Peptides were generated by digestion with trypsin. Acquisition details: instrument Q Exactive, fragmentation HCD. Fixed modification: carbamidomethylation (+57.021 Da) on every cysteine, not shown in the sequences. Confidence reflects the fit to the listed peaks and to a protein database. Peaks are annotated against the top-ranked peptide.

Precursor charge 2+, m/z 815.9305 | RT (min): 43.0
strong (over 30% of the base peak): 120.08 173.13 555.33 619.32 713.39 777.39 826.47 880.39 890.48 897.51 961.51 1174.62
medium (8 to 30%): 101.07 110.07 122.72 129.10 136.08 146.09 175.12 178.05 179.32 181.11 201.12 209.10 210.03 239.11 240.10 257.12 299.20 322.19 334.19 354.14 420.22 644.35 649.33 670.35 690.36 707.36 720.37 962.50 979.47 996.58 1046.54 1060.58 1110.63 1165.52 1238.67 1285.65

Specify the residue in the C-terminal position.
That is arginine (R).

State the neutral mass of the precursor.
Computed: 1629.846 Da. Method: (m/z − 1.00728) × 2.

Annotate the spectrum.
175.12 [y1+ +R]; 619.32 [y5+]; 690.36 [y6+ +A]; 777.39 [y7+ +S]; 890.48 [y8+ +L]; 961.51 [y9+ +A]; 1060.58 [y10+ +V]; 1174.62 [y11+ +N]; 201.12 [b2+ +SL]; 670.35 [b6+]; 555.33 [y5-CH4SO+]; 713.39 [y7-CH4SO+]; 897.51 [y9-CH4SO+]; 996.58 [y10-CH4SO+]; 1110.63 [y11-CH4SO+]; 1285.65 [y12-NH3+]; 707.36 [y13-NH3++]; 173.13 [a2+]; 257.12 [int. QQ]; 101.07 [imm. Q]

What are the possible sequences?
* SLQQNVALSAPIM(+15.99)SR: 0.99

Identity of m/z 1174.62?
That peak, m/z 1174.62, is y11+: the last 11 residues (NVALSAPIMSR), charge 1+.

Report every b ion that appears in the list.
b2 and b6.

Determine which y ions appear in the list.
y1, y5, y6, y7, y8, y9, y10 and y11.